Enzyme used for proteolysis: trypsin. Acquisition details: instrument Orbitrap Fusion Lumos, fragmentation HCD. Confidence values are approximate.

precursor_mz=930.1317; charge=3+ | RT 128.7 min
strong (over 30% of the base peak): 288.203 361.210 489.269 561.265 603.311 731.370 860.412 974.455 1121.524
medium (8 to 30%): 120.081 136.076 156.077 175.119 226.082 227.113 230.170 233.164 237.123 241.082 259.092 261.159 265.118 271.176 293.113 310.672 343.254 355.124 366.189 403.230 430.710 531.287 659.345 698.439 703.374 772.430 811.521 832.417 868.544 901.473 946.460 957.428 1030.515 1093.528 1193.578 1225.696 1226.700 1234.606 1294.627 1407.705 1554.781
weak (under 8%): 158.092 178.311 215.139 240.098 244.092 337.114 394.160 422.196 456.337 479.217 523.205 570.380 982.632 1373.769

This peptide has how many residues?
It has 20 residues.

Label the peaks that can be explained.
175.119 y1 +R; 288.203 y2 +L; 403.230 y3 +D; 531.287 y4 +Q; 659.345 y5 +Q; 772.430 y6 +L; 901.473 y7 +E; 1030.515 y8 +E; 1193.578 y9 +Y; 1294.627 y10 +T; 1407.705 y11 +I; 1554.781 y12 +F; 361.210 b1 +(+229.16)-M; 489.269 b2 +Q; 603.311 b3 +N; 731.370 b4 +Q; 860.412 b5 +E; 974.455 b6 +N; 1121.524 b7 +F; 1234.606 b8 +L; 158.092 y1-NH3; 271.176 y2-NH3; 957.428 b6-NH3; 703.374 a4; 832.417 a5; 946.460 a6; 1093.528 a7; 215.139 int(IT); 226.082 int(EN-H2O); 233.164 int(FL-CO); 237.123 int(TY-CO); 241.082 int(EE-H2O); 244.092 int(EN); 259.092 int(EE); 261.159 int(FL); 265.118 int(TY); 293.113 int(YE); 394.160 int(TYE); 523.205 int(TYEE); 120.081 imm(F); 136.076 imm(Y); 230.170 cleaved tag

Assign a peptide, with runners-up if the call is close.
(+229.16)-MQNQENFLFITYEELQQDLR
Probability correct: 99%